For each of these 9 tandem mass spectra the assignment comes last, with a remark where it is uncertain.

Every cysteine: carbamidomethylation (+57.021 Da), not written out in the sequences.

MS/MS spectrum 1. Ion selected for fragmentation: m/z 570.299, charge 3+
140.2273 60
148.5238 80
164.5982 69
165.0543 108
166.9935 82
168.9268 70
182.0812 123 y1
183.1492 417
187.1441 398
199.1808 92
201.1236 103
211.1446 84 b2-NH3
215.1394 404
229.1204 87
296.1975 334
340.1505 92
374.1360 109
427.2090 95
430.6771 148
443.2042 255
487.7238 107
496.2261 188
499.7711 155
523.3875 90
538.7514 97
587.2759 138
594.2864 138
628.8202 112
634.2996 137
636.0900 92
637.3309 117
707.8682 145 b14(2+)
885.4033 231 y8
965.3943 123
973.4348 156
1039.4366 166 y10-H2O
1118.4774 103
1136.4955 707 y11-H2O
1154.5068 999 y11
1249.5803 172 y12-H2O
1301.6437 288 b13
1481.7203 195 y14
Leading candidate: KVTIIPGDGVGPELIY + a calcium ion in place of two protons (+37.947 Da) (site open)
Posterior probability: 0.40
Runners-up: nothing close

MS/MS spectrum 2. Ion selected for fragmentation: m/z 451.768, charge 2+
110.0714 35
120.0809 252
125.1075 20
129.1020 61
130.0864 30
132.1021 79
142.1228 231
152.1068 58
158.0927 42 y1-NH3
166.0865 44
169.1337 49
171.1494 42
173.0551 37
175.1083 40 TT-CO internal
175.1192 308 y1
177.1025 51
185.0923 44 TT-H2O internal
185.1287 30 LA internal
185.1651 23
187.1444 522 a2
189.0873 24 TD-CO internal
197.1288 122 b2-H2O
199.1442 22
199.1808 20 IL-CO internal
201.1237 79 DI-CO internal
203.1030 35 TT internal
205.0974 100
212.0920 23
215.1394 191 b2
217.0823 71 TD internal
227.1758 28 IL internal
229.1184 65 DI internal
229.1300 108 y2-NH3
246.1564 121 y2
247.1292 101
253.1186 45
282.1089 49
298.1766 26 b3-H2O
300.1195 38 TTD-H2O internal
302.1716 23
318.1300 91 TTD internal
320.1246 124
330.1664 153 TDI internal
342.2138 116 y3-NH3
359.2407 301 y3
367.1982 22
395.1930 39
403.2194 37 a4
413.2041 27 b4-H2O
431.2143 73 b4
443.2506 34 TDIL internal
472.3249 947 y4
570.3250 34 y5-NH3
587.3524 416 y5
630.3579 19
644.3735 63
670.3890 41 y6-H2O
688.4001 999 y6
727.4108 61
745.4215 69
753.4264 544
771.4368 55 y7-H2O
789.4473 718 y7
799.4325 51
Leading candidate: ITTDILAR
Posterior probability: 0.99
Runners-up: nothing close
Explained intensity: 72%; Backbone bonds with an ion: 7 of 7; Source protein: Eukaryotic initiation factor 4A (inf-1, P27639)

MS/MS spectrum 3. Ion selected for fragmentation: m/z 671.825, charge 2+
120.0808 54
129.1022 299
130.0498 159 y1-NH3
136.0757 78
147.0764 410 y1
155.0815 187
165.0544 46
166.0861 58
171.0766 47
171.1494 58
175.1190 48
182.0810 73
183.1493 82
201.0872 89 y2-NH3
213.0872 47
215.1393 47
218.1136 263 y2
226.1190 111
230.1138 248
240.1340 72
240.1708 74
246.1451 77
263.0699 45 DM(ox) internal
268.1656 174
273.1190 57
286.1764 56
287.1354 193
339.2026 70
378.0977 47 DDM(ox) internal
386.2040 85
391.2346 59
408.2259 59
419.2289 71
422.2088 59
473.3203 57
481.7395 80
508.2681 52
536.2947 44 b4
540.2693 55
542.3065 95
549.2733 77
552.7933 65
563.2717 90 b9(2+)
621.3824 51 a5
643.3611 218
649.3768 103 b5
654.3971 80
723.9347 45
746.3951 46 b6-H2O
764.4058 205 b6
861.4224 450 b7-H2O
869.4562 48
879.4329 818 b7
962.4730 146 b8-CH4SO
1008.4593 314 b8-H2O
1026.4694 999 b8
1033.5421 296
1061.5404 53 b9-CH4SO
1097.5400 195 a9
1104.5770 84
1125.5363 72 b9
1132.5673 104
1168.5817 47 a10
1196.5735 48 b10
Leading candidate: EHRLIDDM(ox)VAQ
Posterior probability: 0.99
Runners-up: nothing close
Explained intensity: 54%; Backbone bonds with an ion: 7 of 10; Source protein: Isocitrate dehydrogenase [NADP] (idh-1, H9G2T4)

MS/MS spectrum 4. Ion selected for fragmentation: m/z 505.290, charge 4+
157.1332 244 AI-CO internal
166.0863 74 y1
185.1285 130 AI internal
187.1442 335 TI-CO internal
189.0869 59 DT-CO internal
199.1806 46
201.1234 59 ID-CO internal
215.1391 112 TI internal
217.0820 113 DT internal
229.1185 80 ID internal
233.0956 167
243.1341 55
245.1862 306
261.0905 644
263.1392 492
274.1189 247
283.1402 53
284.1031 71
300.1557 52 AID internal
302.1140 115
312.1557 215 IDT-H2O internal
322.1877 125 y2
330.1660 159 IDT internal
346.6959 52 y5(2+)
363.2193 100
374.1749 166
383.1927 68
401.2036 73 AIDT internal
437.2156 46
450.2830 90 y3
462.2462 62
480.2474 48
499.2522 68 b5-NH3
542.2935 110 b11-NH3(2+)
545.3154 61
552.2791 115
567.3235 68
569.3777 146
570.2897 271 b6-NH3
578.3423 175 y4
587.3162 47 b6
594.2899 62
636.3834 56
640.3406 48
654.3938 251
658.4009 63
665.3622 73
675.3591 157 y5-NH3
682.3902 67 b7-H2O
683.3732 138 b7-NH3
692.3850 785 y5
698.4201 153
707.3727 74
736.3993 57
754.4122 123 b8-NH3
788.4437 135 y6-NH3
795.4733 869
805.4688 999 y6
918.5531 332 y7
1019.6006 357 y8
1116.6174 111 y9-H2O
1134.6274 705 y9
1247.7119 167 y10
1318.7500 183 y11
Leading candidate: QTGKTAIAIDTIINQKRF
Posterior probability: 0.99
Runners-up: nothing close
Explained intensity: 59%; Backbone bonds with an ion: 12 of 17; Source protein: ATP synthase subunit alpha, mitochondrial (atp-1, Q9XXK1)

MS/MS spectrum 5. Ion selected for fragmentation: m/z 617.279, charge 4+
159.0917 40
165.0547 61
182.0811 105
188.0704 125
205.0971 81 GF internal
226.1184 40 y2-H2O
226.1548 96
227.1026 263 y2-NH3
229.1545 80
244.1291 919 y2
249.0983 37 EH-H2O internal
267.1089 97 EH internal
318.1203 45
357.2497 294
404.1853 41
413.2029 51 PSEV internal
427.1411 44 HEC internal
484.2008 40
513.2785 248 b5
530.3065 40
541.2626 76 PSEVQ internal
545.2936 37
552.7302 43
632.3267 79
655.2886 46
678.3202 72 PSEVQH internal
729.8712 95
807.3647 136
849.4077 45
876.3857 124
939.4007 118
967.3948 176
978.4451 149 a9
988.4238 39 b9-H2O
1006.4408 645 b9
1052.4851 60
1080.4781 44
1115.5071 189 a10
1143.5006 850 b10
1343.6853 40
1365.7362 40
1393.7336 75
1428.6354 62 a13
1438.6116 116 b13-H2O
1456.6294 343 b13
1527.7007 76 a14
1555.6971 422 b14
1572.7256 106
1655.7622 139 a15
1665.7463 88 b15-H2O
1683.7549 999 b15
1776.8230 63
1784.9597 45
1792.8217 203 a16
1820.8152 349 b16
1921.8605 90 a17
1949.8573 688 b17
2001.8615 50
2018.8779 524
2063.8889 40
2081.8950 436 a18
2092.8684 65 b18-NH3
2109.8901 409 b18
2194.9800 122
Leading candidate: RAIGDCGFEHPSEVQHECIPQ
Posterior probability: 0.99
Runners-up: nothing close
Explained intensity: 73%; Backbone bonds with an ion: 10 of 20; Source protein: Spliceosome RNA helicase DDX39B homolog (hel-1, Q18212)

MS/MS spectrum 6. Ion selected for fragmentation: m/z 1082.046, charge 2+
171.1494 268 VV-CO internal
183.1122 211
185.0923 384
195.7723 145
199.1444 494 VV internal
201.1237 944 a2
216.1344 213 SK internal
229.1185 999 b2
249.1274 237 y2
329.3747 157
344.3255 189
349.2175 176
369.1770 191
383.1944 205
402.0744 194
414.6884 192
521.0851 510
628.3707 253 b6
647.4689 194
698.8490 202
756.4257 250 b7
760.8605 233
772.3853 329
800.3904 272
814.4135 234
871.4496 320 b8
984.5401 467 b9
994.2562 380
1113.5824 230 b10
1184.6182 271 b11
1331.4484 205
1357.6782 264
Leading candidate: VELSKAQDIEAGDGTTTVVVM
Posterior probability: 0.90
Runners-up: nothing close
Explained intensity: 50%; Backbone bonds with an ion: 8 of 20; Source protein: T-complex protein 1 subunit delta (cct-4, P47208)

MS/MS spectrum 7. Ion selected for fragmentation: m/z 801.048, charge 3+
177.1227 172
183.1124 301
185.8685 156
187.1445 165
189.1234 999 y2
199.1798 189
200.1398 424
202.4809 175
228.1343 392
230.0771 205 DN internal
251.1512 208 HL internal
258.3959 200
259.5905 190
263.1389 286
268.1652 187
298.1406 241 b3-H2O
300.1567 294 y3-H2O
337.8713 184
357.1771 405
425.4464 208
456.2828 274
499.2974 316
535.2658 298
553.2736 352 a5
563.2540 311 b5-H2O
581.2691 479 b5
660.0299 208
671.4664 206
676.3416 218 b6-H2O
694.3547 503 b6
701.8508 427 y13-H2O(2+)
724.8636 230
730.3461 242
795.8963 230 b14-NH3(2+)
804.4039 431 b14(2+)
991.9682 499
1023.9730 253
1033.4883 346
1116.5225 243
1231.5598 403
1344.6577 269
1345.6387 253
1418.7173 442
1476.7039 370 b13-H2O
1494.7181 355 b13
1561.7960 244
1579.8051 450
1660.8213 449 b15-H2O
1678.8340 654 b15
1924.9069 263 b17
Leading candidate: EVSQHLGDNVVRCIAMDGTEGL isolated at M+1
Posterior probability: 0.90
Runners-up: nothing close
Explained intensity: 44%; Backbone bonds with an ion: 7 of 21; Source protein: ATP synthase subunit beta, mitochondrial (atp-2, P46561)

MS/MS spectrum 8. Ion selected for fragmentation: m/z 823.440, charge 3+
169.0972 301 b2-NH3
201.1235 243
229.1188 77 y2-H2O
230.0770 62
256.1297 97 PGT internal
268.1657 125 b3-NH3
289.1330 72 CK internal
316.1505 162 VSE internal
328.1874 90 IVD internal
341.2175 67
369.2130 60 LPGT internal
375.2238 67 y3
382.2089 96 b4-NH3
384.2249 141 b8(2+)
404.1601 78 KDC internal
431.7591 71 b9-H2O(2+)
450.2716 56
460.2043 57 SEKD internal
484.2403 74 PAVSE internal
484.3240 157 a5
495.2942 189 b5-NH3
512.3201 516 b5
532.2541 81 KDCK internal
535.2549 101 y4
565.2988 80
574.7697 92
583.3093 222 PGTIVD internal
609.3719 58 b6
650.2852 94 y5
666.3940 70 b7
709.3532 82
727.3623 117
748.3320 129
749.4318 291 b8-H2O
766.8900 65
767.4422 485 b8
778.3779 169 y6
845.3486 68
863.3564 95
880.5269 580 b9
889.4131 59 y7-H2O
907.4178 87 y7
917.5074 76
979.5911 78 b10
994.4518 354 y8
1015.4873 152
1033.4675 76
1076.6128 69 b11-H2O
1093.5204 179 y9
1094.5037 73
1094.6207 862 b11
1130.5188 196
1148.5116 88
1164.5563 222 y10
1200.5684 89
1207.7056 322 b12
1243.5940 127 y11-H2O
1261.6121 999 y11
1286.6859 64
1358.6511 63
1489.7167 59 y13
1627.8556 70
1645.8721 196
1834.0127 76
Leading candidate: KGVNLPGTIVDLPAVSEKDCKDL
Posterior probability: 0.99
Runners-up: nothing close
Explained intensity: 77%; Backbone bonds with an ion: 16 of 22; Source protein: Pyruvate kinase (pyk-1, B7WNA0)

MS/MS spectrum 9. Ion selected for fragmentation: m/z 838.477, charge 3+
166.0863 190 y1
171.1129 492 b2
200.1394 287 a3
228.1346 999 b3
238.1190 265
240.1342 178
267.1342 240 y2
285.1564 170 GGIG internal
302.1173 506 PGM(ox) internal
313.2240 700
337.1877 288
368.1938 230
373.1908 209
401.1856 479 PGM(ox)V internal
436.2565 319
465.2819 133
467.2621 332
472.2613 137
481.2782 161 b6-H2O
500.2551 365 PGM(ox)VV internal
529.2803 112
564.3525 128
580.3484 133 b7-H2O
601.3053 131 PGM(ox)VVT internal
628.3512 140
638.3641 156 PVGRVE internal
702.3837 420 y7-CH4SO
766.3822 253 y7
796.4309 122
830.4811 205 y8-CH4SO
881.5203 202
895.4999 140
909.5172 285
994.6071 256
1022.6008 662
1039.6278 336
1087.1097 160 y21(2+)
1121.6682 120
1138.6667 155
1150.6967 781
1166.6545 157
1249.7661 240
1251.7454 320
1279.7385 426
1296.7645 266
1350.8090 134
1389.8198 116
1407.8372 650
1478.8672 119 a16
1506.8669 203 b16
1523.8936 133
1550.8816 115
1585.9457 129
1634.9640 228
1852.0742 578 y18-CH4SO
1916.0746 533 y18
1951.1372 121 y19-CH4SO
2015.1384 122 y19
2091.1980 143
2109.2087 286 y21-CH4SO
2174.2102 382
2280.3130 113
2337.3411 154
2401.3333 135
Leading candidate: IGGIGTVPVGRVETGIIKPGM(ox)VVTF
Posterior probability: 0.90
Runners-up: nothing close
Explained intensity: 42%; Backbone bonds with an ion: 9 of 24; Source protein: Elongation factor 1-alpha (eef-1A.1, P53013)

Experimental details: The biological source of the sample is Caenorhabditis elegans. The protease used was chymotrypsin.